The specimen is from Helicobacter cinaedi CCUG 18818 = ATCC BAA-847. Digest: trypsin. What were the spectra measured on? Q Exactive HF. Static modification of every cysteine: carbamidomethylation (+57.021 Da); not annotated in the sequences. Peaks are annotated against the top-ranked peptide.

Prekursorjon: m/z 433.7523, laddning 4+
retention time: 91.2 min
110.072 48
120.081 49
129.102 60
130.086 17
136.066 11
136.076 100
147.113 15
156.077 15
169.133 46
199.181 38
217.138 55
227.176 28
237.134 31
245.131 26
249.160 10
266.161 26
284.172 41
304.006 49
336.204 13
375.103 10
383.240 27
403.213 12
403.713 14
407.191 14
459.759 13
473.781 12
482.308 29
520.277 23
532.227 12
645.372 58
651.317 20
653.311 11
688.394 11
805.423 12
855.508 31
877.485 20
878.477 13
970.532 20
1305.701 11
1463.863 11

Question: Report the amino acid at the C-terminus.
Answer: Lysine [K].

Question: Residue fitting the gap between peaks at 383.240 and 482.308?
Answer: Spacing 99.068 -> valine (V), residue mass 99.068.

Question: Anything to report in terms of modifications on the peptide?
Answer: No, nothing to report.

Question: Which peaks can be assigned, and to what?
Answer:
147.113  y(1) +K
284.172  y(2) +H
383.240  y(3) +V
482.308  y(4) +V
645.372  y(5) +Y
855.508  y(7) +PI
970.532  y(8) +D
227.176  b(2) +IL
877.485  b(7)
129.102  y(1)-H2O
130.086  y(1)-NH3
266.161  y(2)-H2O
199.181  a(2)
217.138  int LM-CO
237.134  int VH
245.131  int LM
336.204  int VVH
407.191  int YKD
520.277  int LYKD
110.072  imm H
136.076  imm Y

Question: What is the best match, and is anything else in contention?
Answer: ILMLYKDPIYVVHK 99%

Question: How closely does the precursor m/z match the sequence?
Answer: Error +0.4 ppm vs. calculated m/z 433.7521.